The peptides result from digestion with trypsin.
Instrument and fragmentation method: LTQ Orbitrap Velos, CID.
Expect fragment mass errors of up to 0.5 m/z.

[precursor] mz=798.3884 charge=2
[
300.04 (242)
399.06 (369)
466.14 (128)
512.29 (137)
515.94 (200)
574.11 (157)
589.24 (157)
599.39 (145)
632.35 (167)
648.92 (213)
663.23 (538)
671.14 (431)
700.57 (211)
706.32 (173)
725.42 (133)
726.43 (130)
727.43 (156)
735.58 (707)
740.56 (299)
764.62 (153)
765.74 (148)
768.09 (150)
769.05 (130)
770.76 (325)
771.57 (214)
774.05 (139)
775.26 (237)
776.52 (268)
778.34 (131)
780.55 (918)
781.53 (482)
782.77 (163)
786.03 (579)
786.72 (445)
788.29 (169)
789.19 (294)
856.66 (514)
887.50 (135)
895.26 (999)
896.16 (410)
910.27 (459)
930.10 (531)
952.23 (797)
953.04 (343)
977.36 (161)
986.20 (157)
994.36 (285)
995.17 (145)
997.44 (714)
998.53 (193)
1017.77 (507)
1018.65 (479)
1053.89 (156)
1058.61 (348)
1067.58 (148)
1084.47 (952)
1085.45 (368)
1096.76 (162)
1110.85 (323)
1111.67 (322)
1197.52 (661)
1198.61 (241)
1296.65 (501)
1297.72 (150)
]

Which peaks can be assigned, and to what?
632.35 y5+, 910.27 y7+, 997.44 y8+, 1084.47 y9+, 1197.52 y10+, 1296.65 y11+, 648.92 y11++, 300.04 b2+, 512.29 b4+, 599.39 b5+, 778.34 y6-NH3+, 789.19 precursor-H2O++, 998.53 y8+ isotope, 1085.45 y9+ isotope, 1198.61 y10+ isotope, 1297.72 y11+ isotope

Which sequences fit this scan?
LWVLSSDYNEDVR (99%)

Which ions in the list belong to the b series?
b2, b4 and b5.